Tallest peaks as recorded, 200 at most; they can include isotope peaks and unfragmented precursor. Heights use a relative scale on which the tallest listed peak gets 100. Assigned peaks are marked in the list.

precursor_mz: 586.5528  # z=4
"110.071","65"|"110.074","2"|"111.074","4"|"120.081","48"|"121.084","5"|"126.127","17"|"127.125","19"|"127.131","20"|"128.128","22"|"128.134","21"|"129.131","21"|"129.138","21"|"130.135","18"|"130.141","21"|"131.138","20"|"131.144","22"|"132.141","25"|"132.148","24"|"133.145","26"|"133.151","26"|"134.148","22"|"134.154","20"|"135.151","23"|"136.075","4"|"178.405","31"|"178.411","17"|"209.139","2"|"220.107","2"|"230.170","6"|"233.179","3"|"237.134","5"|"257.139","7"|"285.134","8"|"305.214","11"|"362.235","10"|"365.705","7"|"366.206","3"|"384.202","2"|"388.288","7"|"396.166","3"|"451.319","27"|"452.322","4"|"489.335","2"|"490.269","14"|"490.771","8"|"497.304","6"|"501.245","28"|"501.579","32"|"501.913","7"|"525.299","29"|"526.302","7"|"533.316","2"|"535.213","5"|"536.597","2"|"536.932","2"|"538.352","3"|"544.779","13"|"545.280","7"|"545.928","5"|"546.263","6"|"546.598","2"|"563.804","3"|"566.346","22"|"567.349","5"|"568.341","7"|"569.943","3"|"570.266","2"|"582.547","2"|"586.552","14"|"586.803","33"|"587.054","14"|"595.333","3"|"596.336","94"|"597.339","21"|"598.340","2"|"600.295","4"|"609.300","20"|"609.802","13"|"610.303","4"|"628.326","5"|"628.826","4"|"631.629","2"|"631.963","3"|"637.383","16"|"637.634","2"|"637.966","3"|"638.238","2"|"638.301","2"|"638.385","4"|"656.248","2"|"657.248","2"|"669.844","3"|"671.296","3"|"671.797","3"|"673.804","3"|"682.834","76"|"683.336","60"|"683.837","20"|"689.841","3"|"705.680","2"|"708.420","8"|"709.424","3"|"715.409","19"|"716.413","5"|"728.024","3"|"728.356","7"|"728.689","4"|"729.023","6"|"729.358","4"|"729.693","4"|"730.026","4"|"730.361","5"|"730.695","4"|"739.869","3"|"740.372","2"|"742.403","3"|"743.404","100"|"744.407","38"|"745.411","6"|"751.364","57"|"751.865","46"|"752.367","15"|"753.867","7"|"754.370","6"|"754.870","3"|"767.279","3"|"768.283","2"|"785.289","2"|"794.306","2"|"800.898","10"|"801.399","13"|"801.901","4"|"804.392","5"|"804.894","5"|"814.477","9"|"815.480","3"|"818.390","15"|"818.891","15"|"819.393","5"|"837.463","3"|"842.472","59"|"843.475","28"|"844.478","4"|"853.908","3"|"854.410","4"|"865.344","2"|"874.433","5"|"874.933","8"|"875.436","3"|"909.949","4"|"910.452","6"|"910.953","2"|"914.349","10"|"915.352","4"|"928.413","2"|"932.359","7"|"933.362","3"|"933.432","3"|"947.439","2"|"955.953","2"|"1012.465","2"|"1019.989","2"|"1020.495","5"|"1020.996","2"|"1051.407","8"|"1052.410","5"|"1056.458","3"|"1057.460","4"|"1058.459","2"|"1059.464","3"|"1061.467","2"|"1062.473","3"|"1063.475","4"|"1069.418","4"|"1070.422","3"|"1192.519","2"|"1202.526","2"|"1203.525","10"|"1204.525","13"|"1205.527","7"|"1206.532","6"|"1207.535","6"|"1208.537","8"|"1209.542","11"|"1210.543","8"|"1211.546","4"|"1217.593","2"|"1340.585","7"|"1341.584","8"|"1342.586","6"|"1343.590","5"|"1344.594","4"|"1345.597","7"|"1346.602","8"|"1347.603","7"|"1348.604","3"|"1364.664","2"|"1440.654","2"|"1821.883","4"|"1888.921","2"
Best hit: no confident match

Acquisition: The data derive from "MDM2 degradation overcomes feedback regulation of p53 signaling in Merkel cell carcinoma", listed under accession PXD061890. The sample is from Homo sapiens. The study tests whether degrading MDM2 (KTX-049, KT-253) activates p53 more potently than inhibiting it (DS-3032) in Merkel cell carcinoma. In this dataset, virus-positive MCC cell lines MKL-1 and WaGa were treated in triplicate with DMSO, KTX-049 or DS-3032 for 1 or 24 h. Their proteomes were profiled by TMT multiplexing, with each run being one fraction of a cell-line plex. Protein digestion was performed with trypsin. These are HCD spectra acquired on Orbitrap Fusion Lumos.